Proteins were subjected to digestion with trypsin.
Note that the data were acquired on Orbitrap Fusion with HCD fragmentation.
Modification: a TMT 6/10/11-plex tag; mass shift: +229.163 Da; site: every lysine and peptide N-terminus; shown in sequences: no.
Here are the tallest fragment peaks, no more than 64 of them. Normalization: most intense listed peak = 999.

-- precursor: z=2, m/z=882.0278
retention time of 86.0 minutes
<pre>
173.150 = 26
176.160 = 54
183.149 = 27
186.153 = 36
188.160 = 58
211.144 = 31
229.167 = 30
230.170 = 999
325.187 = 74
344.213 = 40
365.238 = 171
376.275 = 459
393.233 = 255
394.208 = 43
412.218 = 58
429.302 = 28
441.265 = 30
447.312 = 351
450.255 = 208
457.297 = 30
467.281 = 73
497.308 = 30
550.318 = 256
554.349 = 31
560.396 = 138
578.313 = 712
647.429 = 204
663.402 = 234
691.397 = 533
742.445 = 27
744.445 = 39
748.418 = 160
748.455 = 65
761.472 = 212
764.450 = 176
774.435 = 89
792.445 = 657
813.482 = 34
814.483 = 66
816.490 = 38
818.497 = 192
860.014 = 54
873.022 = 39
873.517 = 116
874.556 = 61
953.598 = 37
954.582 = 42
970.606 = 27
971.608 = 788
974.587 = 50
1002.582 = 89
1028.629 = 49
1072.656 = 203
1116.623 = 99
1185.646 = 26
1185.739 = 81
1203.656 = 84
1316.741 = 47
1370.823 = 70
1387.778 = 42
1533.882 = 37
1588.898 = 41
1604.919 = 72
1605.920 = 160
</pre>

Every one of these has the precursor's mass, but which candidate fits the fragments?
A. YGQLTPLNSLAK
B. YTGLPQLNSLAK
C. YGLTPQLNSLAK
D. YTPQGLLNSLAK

YGQLTPLNSLAK, listed as A. For the b and y ions, the match counts are 20 for A, 13 for B, 14 for C and 13 for D.

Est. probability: 99%
Assigned peaks:
  183.149 int PL-CO
  211.144 int PL
  230.170 cleaved tag
  325.187 int PLN
  365.238 a1
  376.275 y1
  393.233 b1
  412.218 int PLNS
  429.302 y2-H2O
  447.312 y2
  450.255 b2
  550.318 a3
  560.396 y3
  578.313 b3
  647.429 y4
  663.402 a4
  691.397 b4
  744.445 y5-NH3
  761.472 y5
  764.450 a5
  774.435 b5-H2O
  792.445 b5
  873.022 parent-H2O++
  873.517 parent-NH3++
  874.556 y6
  953.598 y7-H2O
  954.582 y7-NH3
  971.608 y7
  974.587 a7
  1002.582 b7
  1072.656 y8
  1116.623 b8
  1185.646 b9-H2O
  1185.739 y9
  1203.656 b9
  1316.741 b10
  1370.823 y11
  1387.778 b11